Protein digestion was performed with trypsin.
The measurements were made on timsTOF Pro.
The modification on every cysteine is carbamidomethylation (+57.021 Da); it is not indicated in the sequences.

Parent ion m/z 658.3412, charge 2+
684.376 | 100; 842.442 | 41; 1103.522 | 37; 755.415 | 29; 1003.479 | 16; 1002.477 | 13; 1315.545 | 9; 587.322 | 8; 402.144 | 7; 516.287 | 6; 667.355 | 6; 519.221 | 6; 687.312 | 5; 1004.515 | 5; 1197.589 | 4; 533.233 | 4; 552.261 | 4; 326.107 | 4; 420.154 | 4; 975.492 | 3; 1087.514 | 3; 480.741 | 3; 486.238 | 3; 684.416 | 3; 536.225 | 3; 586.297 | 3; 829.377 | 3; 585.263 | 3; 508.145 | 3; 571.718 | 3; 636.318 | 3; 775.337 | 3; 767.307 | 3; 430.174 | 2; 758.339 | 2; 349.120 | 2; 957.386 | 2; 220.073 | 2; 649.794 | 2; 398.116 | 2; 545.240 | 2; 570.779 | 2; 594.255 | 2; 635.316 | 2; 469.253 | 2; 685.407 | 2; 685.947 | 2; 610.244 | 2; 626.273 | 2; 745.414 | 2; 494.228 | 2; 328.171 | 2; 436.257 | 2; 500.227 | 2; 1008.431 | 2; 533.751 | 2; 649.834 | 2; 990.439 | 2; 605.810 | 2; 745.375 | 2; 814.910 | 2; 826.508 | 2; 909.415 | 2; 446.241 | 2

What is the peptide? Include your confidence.
VITCSAPAVANGR
Reliability: 99%
Close rivals: n/a

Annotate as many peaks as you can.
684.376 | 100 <y7>; 842.442 | 41 <y9>; 1103.522 | 37 <y11>; 755.415 | 29 <y8>; 1003.479 | 16 <?>; 1002.477 | 13 <y10>; 1315.545 | 9 <?>; 587.322 | 8 <y6>; 402.144 | 7 <?>; 516.287 | 6 <y5>; 667.355 | 6 <y7-NH3>; 519.221 | 6 <?>; 687.312 | 5 <?>; 1004.515 | 5 <?>; 1197.589 | 4 <?>; 533.233 | 4 <?>; 552.261 | 4 <y11^2>; 326.107 | 4 <?>; 420.154 | 4 <internal TCSA>; 975.492 | 3 <?>; 1087.514 | 3 <?>; 480.741 | 3 <?>; 486.238 | 3 <?>; 684.416 | 3 <?>; 536.225 | 3 <?>; 586.297 | 3 <?>; 829.377 | 3 <?>; 585.263 | 3 <?>; 508.145 | 3 <?>; 571.718 | 3 <?>; 636.318 | 3 <?>; 775.337 | 3 <?>; 767.307 | 3 <?>; 430.174 | 2 <?>; 758.339 | 2 <?>; 349.120 | 2 <?>; 957.386 | 2 <?>; 220.073 | 2 <?>; 649.794 | 2 <?>; 398.116 | 2 <?>; 545.240 | 2 <?>; 570.779 | 2 <?>; 594.255 | 2 <?>; 635.316 | 2 <?>; 469.253 | 2 <?>; 685.407 | 2 <?>; 685.947 | 2 <?>; 610.244 | 2 <?>; 626.273 | 2 <?>; 745.414 | 2 <?>; 494.228 | 2 <?>; 328.171 | 2 <y3-H2O>; 436.257 | 2 <?>; 500.227 | 2 <?>; 1008.431 | 2 <?>; 533.751 | 2 <?>; 649.834 | 2 <prec-NH3^2>; 990.439 | 2 <?>; 605.810 | 2 <?>; 745.375 | 2 <?>; 814.910 | 2 <?>; 826.508 | 2 <?>; 909.415 | 2 <?>; 446.241 | 2 <?>

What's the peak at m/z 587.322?
At m/z 587.322 the ion is y6, which denotes the last 6 residues (AVANGR), charge 1+.